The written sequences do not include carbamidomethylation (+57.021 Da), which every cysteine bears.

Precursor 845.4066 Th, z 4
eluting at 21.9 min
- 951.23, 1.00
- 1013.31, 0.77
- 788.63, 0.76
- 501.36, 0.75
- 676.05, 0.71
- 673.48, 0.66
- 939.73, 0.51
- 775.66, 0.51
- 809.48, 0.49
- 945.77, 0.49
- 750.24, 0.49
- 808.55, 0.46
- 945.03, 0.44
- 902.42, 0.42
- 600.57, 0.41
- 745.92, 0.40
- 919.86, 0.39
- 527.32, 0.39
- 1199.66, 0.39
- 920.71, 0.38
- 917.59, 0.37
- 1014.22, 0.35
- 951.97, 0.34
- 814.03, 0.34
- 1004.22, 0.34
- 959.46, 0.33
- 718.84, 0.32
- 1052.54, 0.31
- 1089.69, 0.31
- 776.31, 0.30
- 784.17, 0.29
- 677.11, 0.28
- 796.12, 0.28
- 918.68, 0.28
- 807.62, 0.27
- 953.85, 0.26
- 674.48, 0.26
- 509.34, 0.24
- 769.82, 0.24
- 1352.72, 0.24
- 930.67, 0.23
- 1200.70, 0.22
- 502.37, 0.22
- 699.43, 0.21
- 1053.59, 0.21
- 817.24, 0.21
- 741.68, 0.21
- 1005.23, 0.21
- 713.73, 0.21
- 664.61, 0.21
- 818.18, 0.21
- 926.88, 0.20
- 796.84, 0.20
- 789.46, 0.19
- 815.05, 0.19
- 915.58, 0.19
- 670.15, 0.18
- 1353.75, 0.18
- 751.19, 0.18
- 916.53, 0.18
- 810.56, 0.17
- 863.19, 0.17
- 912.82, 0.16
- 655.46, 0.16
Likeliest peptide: FWKGSNVLLFFCDVDIYFTSEFLNTCR, 30%
Fragment annotation: no ion series assigned

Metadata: Sample from Homo sapiens. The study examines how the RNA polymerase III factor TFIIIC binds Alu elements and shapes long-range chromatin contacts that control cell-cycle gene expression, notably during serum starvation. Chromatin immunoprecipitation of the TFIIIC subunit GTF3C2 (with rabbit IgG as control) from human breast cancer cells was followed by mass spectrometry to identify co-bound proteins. Recorded for this sample: extract: chromatin immunoprecipitation, on-bead tryptic digest. Digested with trypsin. Fragment spectra were generated by CID and measured on LTQ Orbitrap Velos. Fragment masses are of low resolution, good to about 0.5 m/z.